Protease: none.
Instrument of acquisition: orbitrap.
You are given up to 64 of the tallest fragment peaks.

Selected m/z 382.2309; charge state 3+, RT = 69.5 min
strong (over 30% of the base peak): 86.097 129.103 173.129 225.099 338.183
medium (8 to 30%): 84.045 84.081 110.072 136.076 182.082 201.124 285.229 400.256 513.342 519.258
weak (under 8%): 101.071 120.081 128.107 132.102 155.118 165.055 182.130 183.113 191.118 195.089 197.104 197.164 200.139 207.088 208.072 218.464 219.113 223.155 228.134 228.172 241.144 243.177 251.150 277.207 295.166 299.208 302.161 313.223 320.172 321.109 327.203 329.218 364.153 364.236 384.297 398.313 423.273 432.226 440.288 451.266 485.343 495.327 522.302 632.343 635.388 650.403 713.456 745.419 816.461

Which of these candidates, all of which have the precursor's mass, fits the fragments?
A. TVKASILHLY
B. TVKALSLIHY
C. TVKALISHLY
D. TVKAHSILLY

The answer is TVKALISHLY, option C.

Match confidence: 99%
Ion assignments: 86.097 imm(L/I); 225.099 internal SH; 338.183 internal ISH; 173.129 a2; 519.258 y4; 136.076 imm(Y); 110.072 imm(H); 84.081 imm(K-NH3); 513.342 b5; 400.256 b4; 182.082 y1; 201.124 b2; 432.226 y3; 632.343 y5; 320.172 internal ISH-H2O; 251.150 internal HL; 451.266 internal LISH; 313.223 internal KAL; 816.461 y7; 295.166 y2; 495.327 b5-H2O; 197.104 internal SH-CO; 228.172 internal VK; 485.343 a5; 223.155 internal HL-CO; 329.218 b3; 299.208 internal VKA; 207.088 internal SH-H2O; 200.139 internal KA; 183.113 b2-H2O; 713.456 b7; 745.419 y6